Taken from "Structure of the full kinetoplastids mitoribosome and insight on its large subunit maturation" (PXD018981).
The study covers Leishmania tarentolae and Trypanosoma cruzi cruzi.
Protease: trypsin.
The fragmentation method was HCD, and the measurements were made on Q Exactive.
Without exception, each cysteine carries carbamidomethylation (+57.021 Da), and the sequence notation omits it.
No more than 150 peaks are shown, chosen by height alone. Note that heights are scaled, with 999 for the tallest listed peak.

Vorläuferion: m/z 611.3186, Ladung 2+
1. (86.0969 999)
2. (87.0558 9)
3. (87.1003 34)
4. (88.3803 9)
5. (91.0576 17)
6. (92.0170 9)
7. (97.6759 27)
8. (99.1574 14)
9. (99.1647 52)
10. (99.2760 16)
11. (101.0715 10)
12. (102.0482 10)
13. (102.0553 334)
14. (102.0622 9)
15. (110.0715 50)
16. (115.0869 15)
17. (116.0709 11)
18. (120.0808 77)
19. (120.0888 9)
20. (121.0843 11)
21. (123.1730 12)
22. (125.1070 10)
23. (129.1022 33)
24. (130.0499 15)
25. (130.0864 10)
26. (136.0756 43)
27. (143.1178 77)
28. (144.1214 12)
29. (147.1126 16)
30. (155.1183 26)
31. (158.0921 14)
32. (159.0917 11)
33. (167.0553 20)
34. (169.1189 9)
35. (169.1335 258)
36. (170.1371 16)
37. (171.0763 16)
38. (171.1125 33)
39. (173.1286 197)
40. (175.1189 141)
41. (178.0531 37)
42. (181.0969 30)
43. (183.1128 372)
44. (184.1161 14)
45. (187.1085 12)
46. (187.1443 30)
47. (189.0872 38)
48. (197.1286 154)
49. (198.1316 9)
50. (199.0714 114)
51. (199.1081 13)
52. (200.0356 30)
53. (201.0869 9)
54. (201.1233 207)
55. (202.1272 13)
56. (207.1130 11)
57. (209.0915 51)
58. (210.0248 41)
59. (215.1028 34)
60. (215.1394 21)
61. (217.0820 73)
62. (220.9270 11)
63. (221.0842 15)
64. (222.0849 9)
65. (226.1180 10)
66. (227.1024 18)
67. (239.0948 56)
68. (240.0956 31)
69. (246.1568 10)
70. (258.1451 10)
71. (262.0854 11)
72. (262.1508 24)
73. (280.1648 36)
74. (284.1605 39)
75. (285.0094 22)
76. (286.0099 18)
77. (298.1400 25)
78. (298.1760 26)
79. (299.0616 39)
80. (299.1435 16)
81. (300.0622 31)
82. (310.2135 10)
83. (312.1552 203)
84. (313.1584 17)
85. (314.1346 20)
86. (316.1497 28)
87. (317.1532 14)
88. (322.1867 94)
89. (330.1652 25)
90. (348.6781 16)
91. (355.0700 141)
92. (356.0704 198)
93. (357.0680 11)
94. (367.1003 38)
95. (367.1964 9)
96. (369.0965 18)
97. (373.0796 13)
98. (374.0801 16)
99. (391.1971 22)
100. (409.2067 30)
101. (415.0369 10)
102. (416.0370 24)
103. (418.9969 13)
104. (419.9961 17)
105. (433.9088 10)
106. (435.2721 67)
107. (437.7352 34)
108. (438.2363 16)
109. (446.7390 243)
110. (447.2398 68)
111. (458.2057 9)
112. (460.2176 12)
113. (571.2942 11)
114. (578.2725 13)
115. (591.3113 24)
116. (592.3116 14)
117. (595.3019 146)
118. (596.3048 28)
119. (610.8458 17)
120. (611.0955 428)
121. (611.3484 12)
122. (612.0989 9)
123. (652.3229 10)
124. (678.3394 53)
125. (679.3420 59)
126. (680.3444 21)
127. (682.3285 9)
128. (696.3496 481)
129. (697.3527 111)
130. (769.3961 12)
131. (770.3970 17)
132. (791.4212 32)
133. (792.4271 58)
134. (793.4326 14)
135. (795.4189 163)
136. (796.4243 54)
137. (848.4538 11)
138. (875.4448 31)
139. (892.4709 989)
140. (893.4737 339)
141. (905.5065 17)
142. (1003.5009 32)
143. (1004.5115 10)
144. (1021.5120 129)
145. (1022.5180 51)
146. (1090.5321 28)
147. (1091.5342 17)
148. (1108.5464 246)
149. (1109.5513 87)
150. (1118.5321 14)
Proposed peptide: ISEPVTCLFR (99%)
Elemental formula: C54H88N14O16S
Theoretical neutral mass: 1220.6223 Da
Matched intensity: 73%
Bonds covered: 9 of 9
Protein's organism: Leishmania tarentolae
Fragment matches:
- imm L/I, 86.0969
- imm L/I iso1, 87.1003
- imm E, 102.0553
- imm F, 120.0808
- imm F iso1, 121.0843
- y1-NH3, 158.0921
- internal-PV-CO, 169.1335
- internal-PV-CO iso1, 170.1371
- a2, 173.1286
- y1, 175.1189
- b2-H2O, 183.1128
- b2-H2O iso1, 184.1161
- internal-SE-CO, 189.0872
- internal-PV, 197.1286
- internal-PV iso1, 198.1316
- internal-SE-H2O, 199.0714
- internal-EP-CO, 199.1081
- b2, 201.1233
- b2 iso1, 202.1272
- internal-EP-H2O, 209.0915
- internal-SE, 217.0820
- internal-EP, 227.1024
- internal-TC, 262.0854
- internal-PVT-H2O, 280.1648
- internal-PVT, 298.1760
- b3-H2O, 312.1552
- b3-H2O iso1, 313.1584
- internal-SEP, 314.1346
- y2, 322.1867
- b3, 330.1652
- y5 2+, 348.6781
- b4-H2O, 409.2067
- y3, 435.2721
- y7-H2O 2+, 437.7352
- y7-H2O 2+ iso1, 438.2363
- y7 2+, 446.7390
- y7 2+ iso1, 447.2398
- internal-PVTC, 458.2057
- internal-PVTCL, 571.2942
- y4-NH3, 578.2725
- y4, 595.3019
- y4 iso1, 596.3048
- y5-H2O, 678.3394
- y5, 696.3496
- y5 iso1, 697.3527
- y6, 795.4189
- y6 iso1, 796.4243
- y7-NH3, 875.4448
- y7, 892.4709
- y7 iso1, 893.4737
- y8-H2O, 1003.5009
- y8-H2O iso1, 1004.5115
- y8, 1021.5120
- y8 iso1, 1022.5180
- y9-H2O, 1090.5321
- y9-H2O iso1, 1091.5342
- y9, 1108.5464
- y9 iso1, 1109.5513